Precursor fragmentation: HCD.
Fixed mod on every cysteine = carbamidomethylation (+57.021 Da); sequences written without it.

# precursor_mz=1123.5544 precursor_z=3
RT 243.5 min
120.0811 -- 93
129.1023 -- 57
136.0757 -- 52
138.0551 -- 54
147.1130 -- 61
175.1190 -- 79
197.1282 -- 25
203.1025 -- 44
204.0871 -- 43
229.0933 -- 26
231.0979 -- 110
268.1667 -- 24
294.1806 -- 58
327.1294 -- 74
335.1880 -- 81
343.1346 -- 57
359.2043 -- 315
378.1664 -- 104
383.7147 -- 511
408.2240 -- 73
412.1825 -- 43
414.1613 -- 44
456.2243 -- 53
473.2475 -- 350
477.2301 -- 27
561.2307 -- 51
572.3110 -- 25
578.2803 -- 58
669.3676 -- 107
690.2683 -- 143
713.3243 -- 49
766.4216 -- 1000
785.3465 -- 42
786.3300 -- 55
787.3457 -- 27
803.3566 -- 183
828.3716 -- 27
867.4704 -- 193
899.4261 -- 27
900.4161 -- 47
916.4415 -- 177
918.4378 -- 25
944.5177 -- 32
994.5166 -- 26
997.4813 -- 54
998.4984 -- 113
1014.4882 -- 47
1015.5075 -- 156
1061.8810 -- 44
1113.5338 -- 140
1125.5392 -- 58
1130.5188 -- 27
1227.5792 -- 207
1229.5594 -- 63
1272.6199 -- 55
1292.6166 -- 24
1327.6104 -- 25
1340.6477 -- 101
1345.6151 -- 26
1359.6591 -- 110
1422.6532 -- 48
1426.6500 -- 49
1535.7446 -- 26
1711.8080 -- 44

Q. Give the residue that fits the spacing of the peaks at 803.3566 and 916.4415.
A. Gap 113.0849: leucine or isoleucine (L/I), residue mass 113.0841.

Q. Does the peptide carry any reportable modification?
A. No.

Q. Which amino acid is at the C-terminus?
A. It is arginine (R).

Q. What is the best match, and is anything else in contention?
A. PDNSFEILVDQSVVNSGNLLNDMTPPVNPSR - near certain, 99%

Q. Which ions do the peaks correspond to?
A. 175.1190 -> y1, 359.2043 -> y3, 473.2475 -> y4, 572.3110 -> y5, 669.3676 -> y6, 335.1880 -> y6^2, 766.4216 -> y7, 383.7147 -> y7^2, 867.4704 -> y8, 998.4984 -> y9, 1113.5338 -> y10, 1227.5792 -> y11, 1340.6477 -> y12, 327.1294 -> b3, 414.1613 -> b4, 561.2307 -> b5, 690.2683 -> b6, 803.3566 -> b7, 916.4415 -> b8, 1015.5075 -> b9, 1345.6151 -> b12, 456.2243 -> y4-17, 785.3465 -> b7-18, 786.3300 -> b7-17, 1327.6104 -> b12-18, 197.1282 -> internal PV, 294.1806 -> internal PPV, 408.2240 -> internal PPVN, 120.0811 -> Imm-F

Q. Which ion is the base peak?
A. The peak at m/z 766.4216 is assigned to y7, which represents the last 7 residues (PPVNPSR), charge 1+.

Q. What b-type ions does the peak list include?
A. b3, b4, b5, b6, b7, b8, b9 and b12.